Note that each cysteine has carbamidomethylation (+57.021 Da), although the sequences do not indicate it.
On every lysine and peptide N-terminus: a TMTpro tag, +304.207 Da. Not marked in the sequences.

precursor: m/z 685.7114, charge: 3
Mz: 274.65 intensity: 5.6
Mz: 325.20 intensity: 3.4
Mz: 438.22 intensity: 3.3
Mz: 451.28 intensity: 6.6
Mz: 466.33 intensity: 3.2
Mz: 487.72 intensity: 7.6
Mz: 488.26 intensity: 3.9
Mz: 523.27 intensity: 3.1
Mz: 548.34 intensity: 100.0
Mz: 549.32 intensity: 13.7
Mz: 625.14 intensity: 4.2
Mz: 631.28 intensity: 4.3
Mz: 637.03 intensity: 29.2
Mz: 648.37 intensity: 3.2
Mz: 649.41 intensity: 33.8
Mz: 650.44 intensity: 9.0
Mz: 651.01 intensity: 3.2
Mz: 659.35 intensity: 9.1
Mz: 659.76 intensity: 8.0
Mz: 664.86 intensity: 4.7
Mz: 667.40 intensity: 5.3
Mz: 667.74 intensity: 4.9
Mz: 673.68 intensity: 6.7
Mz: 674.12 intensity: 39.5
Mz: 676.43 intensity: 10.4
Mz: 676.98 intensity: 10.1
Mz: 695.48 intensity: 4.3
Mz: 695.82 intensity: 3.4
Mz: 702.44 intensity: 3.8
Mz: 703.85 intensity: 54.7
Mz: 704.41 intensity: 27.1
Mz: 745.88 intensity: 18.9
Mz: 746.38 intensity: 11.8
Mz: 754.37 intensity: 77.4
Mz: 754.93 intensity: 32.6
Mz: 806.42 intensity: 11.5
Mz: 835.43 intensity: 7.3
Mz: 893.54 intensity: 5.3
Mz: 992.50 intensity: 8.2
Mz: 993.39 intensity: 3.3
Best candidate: GEIAMSVGGNWTPK
Estimated confidence: very strong, 99%
Chemical formula: C79[13C]14H149N19[15N]4O26S | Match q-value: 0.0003 | Taxon: Streptomyces formicae | Stretches of unproven order: G1-M5, G8-N10
Matched peaks:
| m/z | ion |
|---|---|
| 548.34 | y2 |
| 754.37 | b12^2 |
| 703.85 | b11^2 |
| 649.41 | y3 |
| 549.32 | y2 isotope |
| 806.42 | b5 |
| 650.44 | y3 isotope |
| 992.50 | b7 |
| 487.72 | b7-H2O^2 |
| 835.43 | y4 |
| 451.28 | y1 |
| 274.65 | y2^2 |
| 893.54 | b6 |
| 325.20 | y3^2 |
| 993.39 | b7 isotope |
| 523.27 | y7-H2O^2 |

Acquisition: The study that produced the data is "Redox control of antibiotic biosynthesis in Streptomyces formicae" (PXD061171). The sample was obtained from Streptomyces formicae. Conditions of this sample: material: whole-cell biomass; medium: SFM agar; time: 5 days growth. Protein digestion was performed with trypsin. Mass spectrometer Orbitrap Eclipse, fragmentation CID. Fragment tolerance: 0.5 m/z.